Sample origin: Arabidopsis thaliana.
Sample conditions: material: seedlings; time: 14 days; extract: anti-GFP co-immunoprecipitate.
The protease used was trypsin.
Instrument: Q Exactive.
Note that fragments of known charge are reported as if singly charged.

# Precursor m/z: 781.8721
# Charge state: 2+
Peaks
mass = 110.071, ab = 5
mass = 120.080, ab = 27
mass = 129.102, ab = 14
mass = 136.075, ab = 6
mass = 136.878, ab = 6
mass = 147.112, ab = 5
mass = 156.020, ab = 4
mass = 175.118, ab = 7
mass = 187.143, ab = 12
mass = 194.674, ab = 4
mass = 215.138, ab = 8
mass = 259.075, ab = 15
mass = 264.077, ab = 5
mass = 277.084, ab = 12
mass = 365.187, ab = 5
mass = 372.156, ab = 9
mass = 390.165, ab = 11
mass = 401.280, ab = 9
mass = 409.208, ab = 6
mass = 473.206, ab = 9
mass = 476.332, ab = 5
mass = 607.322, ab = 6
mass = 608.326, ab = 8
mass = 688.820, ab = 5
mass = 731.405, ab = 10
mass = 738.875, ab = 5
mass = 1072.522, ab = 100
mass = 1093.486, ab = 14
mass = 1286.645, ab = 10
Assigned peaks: 175.118 -> y1, 187.143 -> LT-CO internal, 215.138 -> LT internal, 259.075 -> b2-H2O, 277.084 -> b2, 372.156 -> b3-H2O, 390.165 -> b3, 401.280 -> y3, 473.206 -> b4-H2O, 731.405 -> y7, 1072.522 -> y10, 1286.645 -> y12
ID: EM[Oxidation]LTPEDGSADLIR
Chance of being right: 0.90
Modifications: oxidation on M2 | Theoretical neutral mass: 1561.7294 Da | Precursor mass error: +0.2 ppm | Bond coverage: 6 of 13 | Measured neutral mass: 1561.730 Da